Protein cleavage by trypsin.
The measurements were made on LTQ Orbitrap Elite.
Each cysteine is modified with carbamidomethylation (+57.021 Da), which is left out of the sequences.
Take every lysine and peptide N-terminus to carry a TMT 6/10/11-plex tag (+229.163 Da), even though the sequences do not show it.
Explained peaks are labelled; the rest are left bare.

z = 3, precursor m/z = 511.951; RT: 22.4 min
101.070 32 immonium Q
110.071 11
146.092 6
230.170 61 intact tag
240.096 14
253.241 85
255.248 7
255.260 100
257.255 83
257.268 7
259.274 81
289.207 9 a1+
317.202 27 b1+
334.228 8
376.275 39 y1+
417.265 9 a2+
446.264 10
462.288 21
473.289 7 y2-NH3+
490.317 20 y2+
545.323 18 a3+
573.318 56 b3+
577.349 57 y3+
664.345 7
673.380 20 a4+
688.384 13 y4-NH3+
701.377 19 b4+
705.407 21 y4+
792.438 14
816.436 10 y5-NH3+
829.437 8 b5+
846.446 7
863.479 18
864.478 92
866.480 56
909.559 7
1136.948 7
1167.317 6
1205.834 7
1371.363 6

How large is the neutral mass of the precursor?
The calculation (m/z − 1.00728) × 3 returns 1532.831 Da.

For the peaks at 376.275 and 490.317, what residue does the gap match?
Here the gap is 114.042, a match for asparagine (N) with its residue mass of 114.043.

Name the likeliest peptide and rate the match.
SQQQQQSNK - very high